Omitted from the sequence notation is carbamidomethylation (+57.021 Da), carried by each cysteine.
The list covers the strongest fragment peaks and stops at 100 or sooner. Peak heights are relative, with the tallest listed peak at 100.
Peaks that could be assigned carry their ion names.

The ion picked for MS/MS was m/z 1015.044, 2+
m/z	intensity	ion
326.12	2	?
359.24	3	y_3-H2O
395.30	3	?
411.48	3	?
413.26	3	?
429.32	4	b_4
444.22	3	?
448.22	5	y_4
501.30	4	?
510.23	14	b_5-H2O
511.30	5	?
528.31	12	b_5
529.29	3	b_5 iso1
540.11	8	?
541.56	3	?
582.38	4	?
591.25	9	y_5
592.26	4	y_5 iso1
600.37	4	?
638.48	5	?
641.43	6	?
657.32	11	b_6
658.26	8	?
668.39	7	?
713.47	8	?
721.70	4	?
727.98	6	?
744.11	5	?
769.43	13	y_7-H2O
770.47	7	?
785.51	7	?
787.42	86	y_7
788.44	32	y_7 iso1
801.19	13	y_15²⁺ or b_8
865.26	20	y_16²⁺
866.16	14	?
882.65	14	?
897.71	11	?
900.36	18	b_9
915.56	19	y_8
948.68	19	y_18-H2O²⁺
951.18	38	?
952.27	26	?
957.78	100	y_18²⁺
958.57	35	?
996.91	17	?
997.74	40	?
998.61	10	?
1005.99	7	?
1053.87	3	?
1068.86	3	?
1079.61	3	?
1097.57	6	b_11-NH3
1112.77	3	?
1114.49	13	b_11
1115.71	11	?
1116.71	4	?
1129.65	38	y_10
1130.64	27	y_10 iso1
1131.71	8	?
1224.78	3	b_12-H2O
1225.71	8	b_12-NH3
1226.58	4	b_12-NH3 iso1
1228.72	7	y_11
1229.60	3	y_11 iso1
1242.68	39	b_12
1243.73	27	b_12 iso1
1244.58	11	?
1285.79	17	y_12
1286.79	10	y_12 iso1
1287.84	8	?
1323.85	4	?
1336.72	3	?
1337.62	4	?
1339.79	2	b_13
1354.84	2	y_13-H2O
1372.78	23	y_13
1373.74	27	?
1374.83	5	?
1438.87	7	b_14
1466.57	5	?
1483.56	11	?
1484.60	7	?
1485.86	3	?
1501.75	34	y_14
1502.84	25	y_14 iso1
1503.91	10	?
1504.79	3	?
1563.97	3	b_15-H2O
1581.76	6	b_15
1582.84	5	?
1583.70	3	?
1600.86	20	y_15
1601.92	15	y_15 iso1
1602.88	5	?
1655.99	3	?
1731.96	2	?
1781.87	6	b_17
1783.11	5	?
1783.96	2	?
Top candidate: DGQKVESGVLTKPVE[+14.0157]AETK
Confidence in the match: good
Chemical formula: C87H149N23O32; Calculated monoisotopic mass: 2028.0739 Da; Bonds covered: 14 of 18; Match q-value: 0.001; Neutral mass: 2028.073 Da; Order not fixed by the main ion series: G2-Q3, L10-T11, A16-E17, T18-K19

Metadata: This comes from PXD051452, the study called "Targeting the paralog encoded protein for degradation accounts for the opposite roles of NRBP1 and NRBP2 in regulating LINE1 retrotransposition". Sample species: Homo sapiens. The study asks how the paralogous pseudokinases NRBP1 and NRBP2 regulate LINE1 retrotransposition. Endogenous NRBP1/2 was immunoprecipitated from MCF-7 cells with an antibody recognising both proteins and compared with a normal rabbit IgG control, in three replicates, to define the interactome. Enzyme: trypsin. Fragment masses are of low resolution, good to about 0.5 m/z.